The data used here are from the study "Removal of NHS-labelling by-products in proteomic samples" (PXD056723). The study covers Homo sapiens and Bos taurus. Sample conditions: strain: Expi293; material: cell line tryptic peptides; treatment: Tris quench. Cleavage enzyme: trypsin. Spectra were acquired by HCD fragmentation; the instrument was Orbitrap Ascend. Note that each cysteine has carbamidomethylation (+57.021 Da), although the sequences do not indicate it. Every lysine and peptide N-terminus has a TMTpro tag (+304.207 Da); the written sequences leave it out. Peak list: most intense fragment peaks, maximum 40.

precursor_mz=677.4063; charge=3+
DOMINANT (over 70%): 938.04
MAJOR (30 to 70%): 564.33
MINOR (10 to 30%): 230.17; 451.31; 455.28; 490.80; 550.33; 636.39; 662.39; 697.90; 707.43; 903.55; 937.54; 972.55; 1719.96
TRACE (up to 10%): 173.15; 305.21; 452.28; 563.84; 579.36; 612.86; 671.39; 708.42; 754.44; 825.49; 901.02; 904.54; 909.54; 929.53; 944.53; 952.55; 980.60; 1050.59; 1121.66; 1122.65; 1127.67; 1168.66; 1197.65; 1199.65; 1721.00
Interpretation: GKDAFPVAGQK
Reliability: near certain, 99%
Modified residues: only the fixed ones
Molecular formula: C74[13C]21H155N17[15N]6O24
Calculated monoisotopic mass: 2029.2142 Da
Precursor mass error: -8.4 ppm
Share of listed intensity explained: 47%
Backbone bonds with an ion: 8 of 10
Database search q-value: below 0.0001
Fragment assignments: 564.33 -> b5²⁺, 903.55 -> y6, 455.28 -> b3²⁺, 636.39 -> y3, 707.43 -> y4, 662.39 -> b7²⁺, 451.31 -> y1, 490.80 -> b4²⁺, 697.90 -> b8²⁺, 1127.67 -> b5, 452.28 -> y6²⁺, 1121.66 -> y8, 612.86 -> b6²⁺, 305.21 -> cleaved tag, 980.60 -> b4, 579.36 -> y2, 909.54 -> b3